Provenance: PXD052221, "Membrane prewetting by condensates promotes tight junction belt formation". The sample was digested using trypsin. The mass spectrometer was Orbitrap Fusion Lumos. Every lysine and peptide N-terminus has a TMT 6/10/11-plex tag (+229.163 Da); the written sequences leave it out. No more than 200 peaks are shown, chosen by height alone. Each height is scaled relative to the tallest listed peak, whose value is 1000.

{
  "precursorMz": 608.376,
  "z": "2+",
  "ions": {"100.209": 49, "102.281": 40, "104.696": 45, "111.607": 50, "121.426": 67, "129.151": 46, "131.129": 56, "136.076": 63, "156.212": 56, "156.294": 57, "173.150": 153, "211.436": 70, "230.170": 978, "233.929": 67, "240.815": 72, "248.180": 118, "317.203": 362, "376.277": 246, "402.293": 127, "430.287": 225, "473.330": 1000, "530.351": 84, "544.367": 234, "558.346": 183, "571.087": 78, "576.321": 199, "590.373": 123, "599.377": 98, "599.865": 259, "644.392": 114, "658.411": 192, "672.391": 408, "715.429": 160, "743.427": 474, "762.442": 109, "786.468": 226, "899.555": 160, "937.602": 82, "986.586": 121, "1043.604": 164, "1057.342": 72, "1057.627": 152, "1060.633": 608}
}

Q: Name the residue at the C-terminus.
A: It is lysine (K).

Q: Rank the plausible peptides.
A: SIQNAPK
Chance of being right: 99%

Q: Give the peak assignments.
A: y1+ at 376.28, y2+ at 473.33, y3+ at 544.37, y4+ at 658.41, y5+ at 786.47, y6+ at 899.56, b1+ at 317.20, b2+ at 430.29, b3+ at 558.35, b4+ at 672.39, b5+ at 743.43, a2+ at 402.29, a3+ at 530.35, a4+ at 644.39, a5+ at 715.43, prec-H2O++ at 599.38, prec-NH3++ at 599.87, intact tag at 230.17

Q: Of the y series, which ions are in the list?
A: y1, y2, y3, y4, y5 and y6.

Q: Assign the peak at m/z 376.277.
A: Peak m/z 376.277 -> y1+: the last residue (K), charge 1+.